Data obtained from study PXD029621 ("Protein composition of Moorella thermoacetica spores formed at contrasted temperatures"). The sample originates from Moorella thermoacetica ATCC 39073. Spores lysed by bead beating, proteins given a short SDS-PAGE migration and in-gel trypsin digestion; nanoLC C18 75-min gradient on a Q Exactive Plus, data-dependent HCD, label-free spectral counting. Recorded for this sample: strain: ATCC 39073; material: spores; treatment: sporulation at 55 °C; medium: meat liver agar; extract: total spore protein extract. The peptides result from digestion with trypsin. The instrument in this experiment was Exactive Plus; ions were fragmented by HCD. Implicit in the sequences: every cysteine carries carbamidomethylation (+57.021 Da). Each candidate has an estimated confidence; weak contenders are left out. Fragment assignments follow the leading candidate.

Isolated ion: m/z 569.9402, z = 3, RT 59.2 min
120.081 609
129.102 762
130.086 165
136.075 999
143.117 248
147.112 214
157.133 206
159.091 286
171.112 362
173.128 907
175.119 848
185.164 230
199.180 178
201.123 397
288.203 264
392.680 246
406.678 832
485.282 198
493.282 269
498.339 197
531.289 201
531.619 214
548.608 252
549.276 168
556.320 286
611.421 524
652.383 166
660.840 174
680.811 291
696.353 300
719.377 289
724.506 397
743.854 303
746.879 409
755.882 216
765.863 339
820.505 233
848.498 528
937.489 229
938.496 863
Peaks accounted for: no ion series assigned
Match: no reliable match
Neutral mass: 1706.799 Da